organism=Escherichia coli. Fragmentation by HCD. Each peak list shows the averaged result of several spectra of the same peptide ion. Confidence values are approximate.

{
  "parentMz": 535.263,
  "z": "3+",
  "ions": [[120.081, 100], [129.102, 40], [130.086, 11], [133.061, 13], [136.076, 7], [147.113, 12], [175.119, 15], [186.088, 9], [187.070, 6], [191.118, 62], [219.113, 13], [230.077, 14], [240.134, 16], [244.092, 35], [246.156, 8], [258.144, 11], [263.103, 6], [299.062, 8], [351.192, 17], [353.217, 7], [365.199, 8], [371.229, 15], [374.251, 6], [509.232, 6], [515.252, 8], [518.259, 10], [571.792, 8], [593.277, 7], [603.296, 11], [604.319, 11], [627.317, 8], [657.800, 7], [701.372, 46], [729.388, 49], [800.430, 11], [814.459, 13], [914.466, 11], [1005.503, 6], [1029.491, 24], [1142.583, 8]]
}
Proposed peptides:
#1 ANGGVAEMDKIN[Deamidated]QQK (85%)
#2 other (15%)
Elemental formula: C65H110N20O25S
Calculated mass: 1602.7672 Da
Explained intensity: 16%
Taxon: Escherichia coli
Order not shown by the fragments: A1-N2, G3-V5, A6-E7, M8-I11, N12-Q14
Assignments: 147.113: y(1); 518.259: y(4); 1005.503: y(8); 603.296: y(10) 2+; 186.088: b(2); 129.102: y(1)-H2O; 130.086: y(1)-NH3; 258.144: y(2)-NH3